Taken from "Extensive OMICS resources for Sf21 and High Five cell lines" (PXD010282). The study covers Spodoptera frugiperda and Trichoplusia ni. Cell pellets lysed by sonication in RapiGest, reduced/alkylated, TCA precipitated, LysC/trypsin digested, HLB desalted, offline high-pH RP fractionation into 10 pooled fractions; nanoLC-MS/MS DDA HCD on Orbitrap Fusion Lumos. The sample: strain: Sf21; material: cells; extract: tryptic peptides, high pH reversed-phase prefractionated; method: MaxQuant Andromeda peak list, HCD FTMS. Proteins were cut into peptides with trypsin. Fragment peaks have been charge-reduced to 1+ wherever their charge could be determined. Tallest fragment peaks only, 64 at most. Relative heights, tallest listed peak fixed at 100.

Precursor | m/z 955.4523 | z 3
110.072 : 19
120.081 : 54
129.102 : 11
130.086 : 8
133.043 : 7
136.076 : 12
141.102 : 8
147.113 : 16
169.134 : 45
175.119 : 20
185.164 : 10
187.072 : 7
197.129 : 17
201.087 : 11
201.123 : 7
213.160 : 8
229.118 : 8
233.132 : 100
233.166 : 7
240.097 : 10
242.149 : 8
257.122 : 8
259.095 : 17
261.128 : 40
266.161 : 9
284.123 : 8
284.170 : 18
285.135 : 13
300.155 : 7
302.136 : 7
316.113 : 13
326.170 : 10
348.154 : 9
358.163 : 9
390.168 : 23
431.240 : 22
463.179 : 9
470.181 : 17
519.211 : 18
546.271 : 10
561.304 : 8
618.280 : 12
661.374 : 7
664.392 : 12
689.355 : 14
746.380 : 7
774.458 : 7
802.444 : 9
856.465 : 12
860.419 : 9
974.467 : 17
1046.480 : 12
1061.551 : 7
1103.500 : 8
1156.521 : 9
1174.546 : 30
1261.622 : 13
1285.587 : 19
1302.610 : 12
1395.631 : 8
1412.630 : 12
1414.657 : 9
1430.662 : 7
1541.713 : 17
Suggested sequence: M(+15.99)IEEVLDAEFIQQQAENNSLDFHK [firm]
Mods: oxidation on M1
Share of listed intensity explained: 70%
Cleavages seen: 16 of 23
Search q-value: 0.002
Observed mass: 2863.335 Da
Residues whose order the peaks leave open: M1-I2, L6-E9, F10-Q12, S19-L20
Peaks accounted for:
110.072 : 19 (imm. H)
120.081 : 54 (imm. F)
129.102 : 11 (y(1)-H2O+)
130.086 : 8 (y(1)-NH3+)
133.043 : 7 (none)
136.076 : 12 (none)
141.102 : 8 (none)
147.113 : 16 (y(1)+)
169.134 : 45 (none)
175.119 : 20 (none)
185.164 : 10 (VL-CO internal)
187.072 : 7 (DA internal)
197.129 : 17 (b(2)-CH4SO+)
201.087 : 11 (AE internal)
201.123 : 7 (SL internal)
213.160 : 8 (VL internal)
229.118 : 8 (EV internal)
233.132 : 100 (a(2)+)
233.166 : 7 (none)
240.097 : 10 (none)
242.149 : 8 (IQ internal)
257.122 : 8 (QQ internal)
259.095 : 17 (none)
261.128 : 40 (b(2)+)
266.161 : 9 (y(2)-H2O+)
284.123 : 8 (none)
284.170 : 18 (y(2)+)
285.135 : 13 (FH internal)
300.155 : 7 (LDA internal)
302.136 : 7 (none)
316.113 : 13 (DAE internal)
326.170 : 10 (b(3)-CH4SO+)
348.154 : 9 (AEF internal)
358.163 : 9 (EEV internal)
390.168 : 23 (b(3)+)
431.240 : 22 (y(3)+)
463.179 : 9 (DAEF internal)
470.181 : 17 (none)
519.211 : 18 (b(4)+)
546.271 : 10 (y(4)+)
561.304 : 8 (none)
618.280 : 12 (b(5)+)
661.374 : 7 (none)
664.392 : 12 (none)
689.355 : 14 (none)
746.380 : 7 (y(6)+)
774.458 : 7 (none)
802.444 : 9 (none)
856.465 : 12 (none)
860.419 : 9 (y(7)+)
974.467 : 17 (y(8)+)
1046.480 : 12 (b(9)+)
1061.551 : 7 (none)
1103.500 : 8 (y(9)+)
1156.521 : 9 (y(10)-H2O+)
1174.546 : 30 (y(10)+)
1261.622 : 13 (none)
1285.587 : 19 (y(11)-NH3+)
1302.610 : 12 (y(11)+)
1395.631 : 8 (none)
1412.630 : 12 (none)
1414.657 : 9 (none)
1430.662 : 7 (y(12)+)
1541.713 : 17 (y(13)-NH3+)